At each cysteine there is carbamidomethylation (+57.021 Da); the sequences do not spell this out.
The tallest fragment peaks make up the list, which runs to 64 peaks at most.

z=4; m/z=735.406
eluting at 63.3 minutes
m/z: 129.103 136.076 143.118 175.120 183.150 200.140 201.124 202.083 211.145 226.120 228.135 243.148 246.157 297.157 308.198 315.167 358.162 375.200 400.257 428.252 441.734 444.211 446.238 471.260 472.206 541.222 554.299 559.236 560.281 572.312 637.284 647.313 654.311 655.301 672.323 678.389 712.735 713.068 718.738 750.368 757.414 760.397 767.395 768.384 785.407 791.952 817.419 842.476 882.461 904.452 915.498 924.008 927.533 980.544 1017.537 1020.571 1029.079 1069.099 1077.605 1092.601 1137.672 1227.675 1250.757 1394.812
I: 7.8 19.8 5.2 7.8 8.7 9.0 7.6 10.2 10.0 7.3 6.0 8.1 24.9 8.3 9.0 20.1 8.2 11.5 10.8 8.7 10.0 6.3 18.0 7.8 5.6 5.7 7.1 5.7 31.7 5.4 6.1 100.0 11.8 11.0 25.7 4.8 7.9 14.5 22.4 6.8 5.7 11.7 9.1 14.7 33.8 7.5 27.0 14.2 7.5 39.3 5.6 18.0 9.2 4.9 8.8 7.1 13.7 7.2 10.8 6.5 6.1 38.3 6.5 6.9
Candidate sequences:
- ISNIEDLPPLYTLNKPLLSGISNAEAR - very strong, 99%
Theoretical neutral mass: 2937.5811 Da
Cleavages seen: 22 of 26
Neutral mass: 2937.595 Da
Stretches of unproven order: I1-S2, E5-D6, L13-N14, P16-L17
Annotated peaks: 136.08 [Y immonium]; 175.12 [y(1)]; 183.15 [LP-CO internal]; 200.14 [NI-CO internal]; 201.12 [b(2)]; 202.08 [SN internal]; 211.15 [LP internal]; 228.14 [NI internal]; 243.15 [NK internal]; 246.16 [y(2)]; 297.16 [b(3)-H2O]; 308.20 [LPP internal]; 315.17 [b(3)]; 358.16 [IED internal]; 375.20 [y(3)]; 400.26 [a(4)]; 428.25 [b(4)]; 444.21 [y(9)-NH3++]; 446.24 [y(4)]; 471.26 [PPLY internal]; 472.21 [NIED internal]; 560.28 [y(5)]; 572.31 [PPLYT internal]; 647.31 [y(6)]; 654.31 [b(6)-H2O]; 655.30 [b(6)-NH3]; 672.32 [b(6)]; 678.39 [y(13)++]; 718.74 [y(20)+++]; 757.41 [a(7)]; 760.40 [y(7)]; 767.40 [b(7)-H2O]; 768.38 [b(7)-NH3]; 785.41 [b(7)]; 791.95 [y(15)++]; 817.42 [y(8)]; 842.48 [y(16)++]; 882.46 [b(8)]; 904.45 [y(9)]; 915.50 [y(17)-NH3++]; 924.01 [y(17)++]; 980.54 [y(18)++]; 1017.54 [y(10)]; 1020.57 [y(19)-NH3++]; 1029.08 [y(19)++]; 1069.10 [y(20)-NH3++]; 1077.61 [y(20)++]; 1092.60 [b(10)]; 1227.68 [y(12)]

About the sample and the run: The analysed material came from Homo sapiens. Protease used: trypsin. Ion dissociation was performed by HCD.